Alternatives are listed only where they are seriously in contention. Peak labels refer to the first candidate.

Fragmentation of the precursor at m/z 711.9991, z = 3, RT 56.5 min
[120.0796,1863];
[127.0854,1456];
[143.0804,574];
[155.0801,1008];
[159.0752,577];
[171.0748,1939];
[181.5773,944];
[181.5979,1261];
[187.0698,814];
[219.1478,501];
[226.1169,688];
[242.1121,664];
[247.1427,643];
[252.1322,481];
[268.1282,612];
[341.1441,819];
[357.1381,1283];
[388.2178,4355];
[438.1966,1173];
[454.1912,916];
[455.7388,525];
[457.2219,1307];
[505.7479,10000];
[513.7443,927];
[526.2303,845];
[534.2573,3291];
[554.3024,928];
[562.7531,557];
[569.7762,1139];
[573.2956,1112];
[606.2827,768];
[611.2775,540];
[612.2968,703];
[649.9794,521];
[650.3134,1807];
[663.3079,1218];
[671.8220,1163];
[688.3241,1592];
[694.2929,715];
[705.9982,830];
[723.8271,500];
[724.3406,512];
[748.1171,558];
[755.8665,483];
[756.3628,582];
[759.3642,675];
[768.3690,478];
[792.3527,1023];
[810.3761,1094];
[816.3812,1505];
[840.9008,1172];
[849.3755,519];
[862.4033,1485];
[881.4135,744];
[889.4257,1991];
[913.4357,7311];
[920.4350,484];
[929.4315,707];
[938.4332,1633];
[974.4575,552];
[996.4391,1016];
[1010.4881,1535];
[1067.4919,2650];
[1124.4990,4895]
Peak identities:
* 388.2178 = y(4)+
* 573.2956 = y(6)+
* 688.3241 = y(7)+
* 759.3642 = y(8)+
* 816.3812 = y(9)+
* 913.4357 = y(10)+
* 457.2219 = y(10)++
* 1010.4881 = y(11)+
* 505.7479 = y(11)++
* 534.2573 = y(12)++
* 569.7762 = y(13)++
* 671.8220 = y(15)++
* 755.8665 = y(17)++
* 840.9008 = y(19)++
* 889.4257 = y(20)++
* 612.2968 = y(21)+++
* 974.4575 = y(22)++
* 649.9794 = y(22)+++
* 187.0698 = b(2)+
* 357.1381 = b(4)+
* 454.1912 = b(5)+
* 792.3527 = b(9)+
* 849.3755 = b(10)+
* 996.4391 = b(11)+
* 1124.4990 = b(13)+
* 663.3079 = y(15)-NH3++
* 159.0752 = a(2)+
* 705.9982 = parent-H2O+++
* 1067.4919 = parent++
* 127.0854 = int GP-CO
* 143.0804 = int P[+15.9949]G-CO
* 155.0801 = int GP
* 171.0748 = int P[+15.9949]G
* 226.1169 = int GPA
* 242.1121 = int QP[+15.9949]
* 252.1322 = int GPP
* 268.1282 = int P[+15.9949]GP
* 341.1441 = int PGAD
* 438.1966 = int P[+15.9949]GPP[+15.9949]G
* 120.0796 = immonium F
* 756.3628 = y(17)++ isotope
Ranked matches:
* GEP[+15.9949]GPP[+15.9949]GPAGFAGPPGADGQP[+15.9949]GAK (confidence 70%)
Observed mass: 2132.975 Da

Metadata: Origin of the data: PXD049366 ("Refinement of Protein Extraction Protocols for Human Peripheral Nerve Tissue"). The biological material was derived from Homo sapiens. Recorded for this sample: material: sural nerve tissue, fresh frozen; extract: 8 M urea, Bioruptor sonication. Proteolysis was carried out with trypsin. Setup: Orbitrap Eclipse, HCD.